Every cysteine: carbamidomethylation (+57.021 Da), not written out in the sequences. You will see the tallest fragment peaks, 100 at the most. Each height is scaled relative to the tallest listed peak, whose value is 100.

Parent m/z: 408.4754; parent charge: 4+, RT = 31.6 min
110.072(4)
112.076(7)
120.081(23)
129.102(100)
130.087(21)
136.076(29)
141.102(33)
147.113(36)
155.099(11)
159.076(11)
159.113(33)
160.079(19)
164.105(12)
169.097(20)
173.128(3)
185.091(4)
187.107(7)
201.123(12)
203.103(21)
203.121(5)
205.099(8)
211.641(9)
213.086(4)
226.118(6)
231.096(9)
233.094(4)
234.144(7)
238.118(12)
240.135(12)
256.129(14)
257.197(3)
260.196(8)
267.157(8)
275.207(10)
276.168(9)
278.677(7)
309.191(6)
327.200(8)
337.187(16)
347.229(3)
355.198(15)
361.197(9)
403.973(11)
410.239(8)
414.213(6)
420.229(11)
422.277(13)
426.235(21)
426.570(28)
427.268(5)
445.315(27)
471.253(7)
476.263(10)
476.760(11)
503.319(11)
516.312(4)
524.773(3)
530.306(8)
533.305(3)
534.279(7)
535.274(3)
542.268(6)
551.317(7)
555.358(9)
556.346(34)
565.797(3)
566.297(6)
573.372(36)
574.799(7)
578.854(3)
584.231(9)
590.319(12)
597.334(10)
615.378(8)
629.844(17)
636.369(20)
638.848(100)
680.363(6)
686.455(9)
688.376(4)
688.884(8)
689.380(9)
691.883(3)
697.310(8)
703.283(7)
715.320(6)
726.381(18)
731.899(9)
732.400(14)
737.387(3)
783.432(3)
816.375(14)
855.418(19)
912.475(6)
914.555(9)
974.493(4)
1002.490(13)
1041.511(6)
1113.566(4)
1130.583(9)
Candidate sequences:
1. PASVPLRTEEEFKK	99%
Calculated monoisotopic mass: 1629.8726 Da
Mass error: -0.1 ppm
Share of listed intensity explained: 48%
Taxon: Homo sapiens
Residues the ladder does not order: P1-A2, L6-E9
Matched peaks:
129.102: y1-H2O
638.848: y10^2
147.113: y1
141.102: a2
426.570: y10^3 iso1
120.081: Imm-F
426.235: y10^3
130.087: y1-NH3
169.097: b2
726.381: internal PLRTEE
629.844: y10-H2O^2
337.187: b4-H2O
355.198: b4
256.129: b3
732.400: y12^2 iso1
422.277: y3
238.118: b3-H2O
590.319: y9^2
403.973: precursor-H2O^4
597.334: internal PLRTE
275.207: y2
476.263: b9^2
731.899: y12^2
211.641: y3^2
267.157: y4-H2O^2
327.200: a4
551.317: y4
680.363: y5
688.376: y11^2
524.773: y8-H2O^2
257.197: y2-H2O
533.305: y4-H2O

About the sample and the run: Sample origin: Homo sapiens. Ion dissociation was performed by HCD.